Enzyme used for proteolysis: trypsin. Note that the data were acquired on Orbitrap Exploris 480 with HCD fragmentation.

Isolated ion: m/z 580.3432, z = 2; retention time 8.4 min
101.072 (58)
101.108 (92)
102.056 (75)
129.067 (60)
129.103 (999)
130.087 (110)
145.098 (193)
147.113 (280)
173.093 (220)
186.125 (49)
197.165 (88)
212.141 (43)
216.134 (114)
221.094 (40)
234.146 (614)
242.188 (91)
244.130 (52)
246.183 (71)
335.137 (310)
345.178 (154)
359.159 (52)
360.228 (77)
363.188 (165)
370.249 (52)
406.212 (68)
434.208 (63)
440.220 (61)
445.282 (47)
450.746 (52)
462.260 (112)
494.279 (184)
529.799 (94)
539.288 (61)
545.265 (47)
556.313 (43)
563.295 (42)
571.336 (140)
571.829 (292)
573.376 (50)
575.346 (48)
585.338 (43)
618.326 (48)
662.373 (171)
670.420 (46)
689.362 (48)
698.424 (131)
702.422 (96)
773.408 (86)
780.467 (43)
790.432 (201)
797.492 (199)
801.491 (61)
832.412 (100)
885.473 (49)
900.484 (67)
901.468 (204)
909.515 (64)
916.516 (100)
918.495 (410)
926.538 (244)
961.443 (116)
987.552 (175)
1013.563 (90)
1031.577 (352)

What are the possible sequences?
{"KLQQSLVESK": "99%"}

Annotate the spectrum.
y(1)+: 147.11
y(2)+: 234.15
y(3)+: 363.19
y(4)+: 462.26
y(5)+: 575.35
y(6)+: 662.37
y(7)+: 790.43
y(8)+: 918.50
y(9)+: 1031.58
b(2)+: 242.19
b(3)+: 370.25
b(5)+: 585.34
b(6)+: 698.42
b(7)+: 797.49
b(8)+: 926.54
b(9)+: 1013.56
y(1)-H2O+: 129.10
y(1)-NH3+: 130.09
y(2)-H2O+: 216.13
y(3)-H2O+: 345.18
y(7)-NH3+: 773.41
y(8)-H2O+: 900.48
y(8)-NH3+: 901.47
y(8)-H2O++: 450.75
b(7)-NH3+: 780.47
b(8)-NH3+: 909.52
a(1)+: 101.11
precursor-H2O++: 571.34
precursor-NH3++: 571.83
immonium Q: 101.07
immonium E: 102.06

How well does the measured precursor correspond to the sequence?
Taking 580.3377 as the calculated m/z, the error equals +9.5 ppm.

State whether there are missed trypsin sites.
The peptide has 1, after K1.